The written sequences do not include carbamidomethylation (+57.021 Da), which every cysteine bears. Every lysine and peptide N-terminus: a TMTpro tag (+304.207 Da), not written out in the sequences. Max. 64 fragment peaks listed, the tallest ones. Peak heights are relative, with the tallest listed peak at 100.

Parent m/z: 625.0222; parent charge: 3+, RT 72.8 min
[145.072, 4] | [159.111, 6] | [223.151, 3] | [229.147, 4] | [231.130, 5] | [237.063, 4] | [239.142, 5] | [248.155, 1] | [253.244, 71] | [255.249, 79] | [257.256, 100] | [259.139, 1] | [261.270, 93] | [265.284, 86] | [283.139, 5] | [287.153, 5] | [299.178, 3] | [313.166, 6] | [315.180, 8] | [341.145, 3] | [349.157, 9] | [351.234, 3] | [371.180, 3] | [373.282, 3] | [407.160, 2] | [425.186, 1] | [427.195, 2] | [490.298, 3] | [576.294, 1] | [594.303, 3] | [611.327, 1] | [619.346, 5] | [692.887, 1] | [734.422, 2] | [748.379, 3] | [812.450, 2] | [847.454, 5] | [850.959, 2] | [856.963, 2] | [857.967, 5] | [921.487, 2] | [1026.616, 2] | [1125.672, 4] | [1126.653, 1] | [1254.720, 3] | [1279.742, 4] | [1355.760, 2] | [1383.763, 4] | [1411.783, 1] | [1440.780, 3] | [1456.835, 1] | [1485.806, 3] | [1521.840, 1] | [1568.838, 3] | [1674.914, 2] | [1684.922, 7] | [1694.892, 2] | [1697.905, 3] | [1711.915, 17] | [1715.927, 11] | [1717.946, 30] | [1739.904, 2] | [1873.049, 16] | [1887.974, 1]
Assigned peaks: [(490.30, "y4"), (619.35, "y5 +E"), (748.38, "y6 +E"), (847.45, "y7 +V"), (1279.74, "y8 +K"), (594.30, "b3 +SSD"), (1026.62, "b4 +K"), (1125.67, "b5 +V"), (1254.72, "b6 +E"), (1383.76, "b7 +E"), (259.14, "y2-NH3"), (576.29, "b3-H2O"), (1355.76, "a7"), (1873.05, "p")]
Proposed peptides: {"SSDKVEETLTR": 0.90}
Modified residues: only the fixed ones
Calculated monoisotopic mass: 1872.0450 Da
Explained intensity: 8%
Residues whose order the peaks leave open: S1-D3, T8-R11

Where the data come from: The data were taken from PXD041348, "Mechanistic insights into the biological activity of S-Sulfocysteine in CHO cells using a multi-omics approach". Taxon: Cricetulus griseus. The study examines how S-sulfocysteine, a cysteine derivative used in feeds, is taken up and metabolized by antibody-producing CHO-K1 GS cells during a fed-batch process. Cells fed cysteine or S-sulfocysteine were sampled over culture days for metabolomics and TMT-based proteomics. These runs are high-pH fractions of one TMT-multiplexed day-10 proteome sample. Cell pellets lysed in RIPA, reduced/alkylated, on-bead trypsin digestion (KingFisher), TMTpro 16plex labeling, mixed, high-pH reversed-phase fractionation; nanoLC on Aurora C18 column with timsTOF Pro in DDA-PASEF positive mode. Cleavage enzyme: trypsin. Measured on timsTOF Pro.